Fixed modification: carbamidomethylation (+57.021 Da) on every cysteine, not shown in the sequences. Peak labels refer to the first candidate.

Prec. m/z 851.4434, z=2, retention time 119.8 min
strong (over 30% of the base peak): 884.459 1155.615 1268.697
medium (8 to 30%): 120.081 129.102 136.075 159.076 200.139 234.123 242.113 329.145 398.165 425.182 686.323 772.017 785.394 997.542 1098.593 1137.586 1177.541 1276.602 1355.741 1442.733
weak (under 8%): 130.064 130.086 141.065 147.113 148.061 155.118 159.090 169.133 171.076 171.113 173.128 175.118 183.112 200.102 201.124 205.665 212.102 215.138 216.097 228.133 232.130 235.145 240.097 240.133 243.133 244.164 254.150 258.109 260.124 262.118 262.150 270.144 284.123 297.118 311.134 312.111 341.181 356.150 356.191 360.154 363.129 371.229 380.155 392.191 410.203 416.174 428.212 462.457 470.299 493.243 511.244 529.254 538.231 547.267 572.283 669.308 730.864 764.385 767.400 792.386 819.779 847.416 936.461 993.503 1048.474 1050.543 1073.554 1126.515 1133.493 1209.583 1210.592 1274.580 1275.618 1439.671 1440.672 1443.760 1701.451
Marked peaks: {"175.118": "y(1) +R", "262.150": "y(2) +S", "572.283": "y(4) +YF", "686.323": "y(5) +N", "785.394": "y(6) +V", "884.459": "y(7) +V", "997.542": "y(8) +I", "1098.593": "y(9) +T", "1155.615": "y(10) +G", "1268.697": "y(11) +I", "1355.741": "y(12) +S", "159.076": "b(2) +TG", "260.124": "b(3) +T", "547.267": "b(6) +SSI", "392.191": "y(3)-NH3", "141.065": "b(2)-H2O", "242.113": "b(3)-H2O", "329.145": "b(4)-H2O", "416.174": "b(5)-H2O", "529.254": "b(6)-H2O", "232.130": "a(3)", "171.113": "internal IG", "173.128": "internal SI-CO", "183.112": "internal SI-H2O", "201.124": "internal SI", "215.138": "internal TI", "371.229": "internal GTIV", "425.182": "internal NYF", "120.081": "imm F", "136.075": "imm Y"}
Shortlist:
1) TGTSSIGTIVVNYFSR, probability 0.99
Mods: none; Mass error: -0.6 ppm; Matched intensity: 58%; Cleavages seen: 13 of 15; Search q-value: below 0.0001; From protein: NOTCH3 (MEDL_51321, A0A8S3U9R7); Location: 411-426; Observed mass: 1700.872 Da; Residues the ladder does not order: T1-G2, Y13-F14

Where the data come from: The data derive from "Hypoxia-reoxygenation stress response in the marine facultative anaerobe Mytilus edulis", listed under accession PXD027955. This one is from Mytilus edulis. Sample conditions: material: digestive gland mitochondria; extract: phosphoprotein enrichment; treatment: hypoxia-reoxygenation (10 min anoxia, 15 min reoxygenation). The protease here was trypsin. Mass spectrometer used: Q Exactive.